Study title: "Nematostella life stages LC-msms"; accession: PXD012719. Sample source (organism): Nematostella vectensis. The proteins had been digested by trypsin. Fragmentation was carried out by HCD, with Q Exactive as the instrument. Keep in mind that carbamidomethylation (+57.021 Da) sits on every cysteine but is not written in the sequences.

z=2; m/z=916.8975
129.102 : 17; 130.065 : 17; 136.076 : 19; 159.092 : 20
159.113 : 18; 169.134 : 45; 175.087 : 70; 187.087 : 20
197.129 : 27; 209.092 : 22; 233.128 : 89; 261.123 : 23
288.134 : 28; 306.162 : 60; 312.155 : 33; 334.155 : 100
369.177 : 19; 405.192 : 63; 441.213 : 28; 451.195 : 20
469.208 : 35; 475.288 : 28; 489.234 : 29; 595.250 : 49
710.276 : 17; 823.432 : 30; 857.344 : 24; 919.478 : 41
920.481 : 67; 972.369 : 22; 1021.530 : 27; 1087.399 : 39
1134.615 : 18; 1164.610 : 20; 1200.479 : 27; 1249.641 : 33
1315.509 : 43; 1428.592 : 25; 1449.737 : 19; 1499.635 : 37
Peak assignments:
* 451.195 = y4
* 595.250 = y6 +GS
* 710.276 = y7 +D
* 857.344 = y8 +F
* 972.369 = y9 +D
* 1087.399 = y10 +D
* 1200.479 = y11 +L
* 1315.509 = y12 +D
* 1428.592 = y13 +L
* 1499.635 = y14 +A
* 334.155 = b2 +FW
* 405.192 = b3 +A
* 129.102 = y1-H2O
* 306.162 = a2
* 159.092 = imm. W
Top candidate: FWALDLDDFDGSSCGK (almost certain)
Modifications: only the fixed ones
Error: +4.4 ppm
Intensity explained: 41%
From protein: GH18 domain-containing protein (NEMVEDRAFT_v1g177213, A7RFM3)
Position in protein: 361-376
Protein's organism: Nematostella vectensis
Precursor neutral mass: 1831.780 Da
Specificity: one end was not made by the enzyme
Residues whose order the peaks leave open: F1-W2, G11-S12, S13-K16